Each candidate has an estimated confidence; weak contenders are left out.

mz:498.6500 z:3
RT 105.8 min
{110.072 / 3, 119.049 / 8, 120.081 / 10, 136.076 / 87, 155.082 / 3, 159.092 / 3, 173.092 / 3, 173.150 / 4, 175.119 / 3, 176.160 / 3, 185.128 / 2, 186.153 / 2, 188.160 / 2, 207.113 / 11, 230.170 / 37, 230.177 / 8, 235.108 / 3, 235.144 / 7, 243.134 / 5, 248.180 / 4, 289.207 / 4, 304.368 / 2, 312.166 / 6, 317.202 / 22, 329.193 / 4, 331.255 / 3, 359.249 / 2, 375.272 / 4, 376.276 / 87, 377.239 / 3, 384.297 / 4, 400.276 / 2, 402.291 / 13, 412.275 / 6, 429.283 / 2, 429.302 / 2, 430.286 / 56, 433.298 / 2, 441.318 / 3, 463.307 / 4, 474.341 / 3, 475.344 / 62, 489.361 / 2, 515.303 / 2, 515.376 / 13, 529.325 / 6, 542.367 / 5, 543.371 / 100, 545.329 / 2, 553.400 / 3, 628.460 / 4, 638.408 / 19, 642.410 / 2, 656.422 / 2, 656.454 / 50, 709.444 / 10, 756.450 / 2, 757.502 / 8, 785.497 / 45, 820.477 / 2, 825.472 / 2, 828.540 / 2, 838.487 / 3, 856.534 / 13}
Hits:
1. (tmt)-SLLLEAYVK(tmt) [99%]
Formula: C65[13C]8H122N12[15N]2O18
Precursor error: +0.7 ppm
Explained intensity: 83%
Cleavages seen: 8 of 8
From protein: CCR4-NOT transcription complex subunit 1 (CNOT1, A5YKK6)
Position in protein: 1219-1227
Species: Homo sapiens
Observed mass: 1492.928 Da
Matched peaks:
136.076	imm. Y
207.113	internal-AY-CO
230.170	cleaved tag
235.108	internal-AY
243.134	internal-LE
289.207	a1
317.202	b1
359.249	y1-NH3
376.276	y1
402.291	a2
412.275	b2-H2O
430.286	b2
475.344	y2
515.376	a3
543.371	b3
628.460	a4
638.408	y3
656.454	b4
709.444	y4
757.502	a5
785.497	b5
820.477	y5-H2O
828.540	a6
838.487	y5
856.534	b6

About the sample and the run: Species: Homo sapiens. The sample: run type: fraction series; material: cells; fraction: 6. Peptides were produced with trypsin as the protease. Fragmentation was carried out by HCD, with Q Exactive HF as the instrument.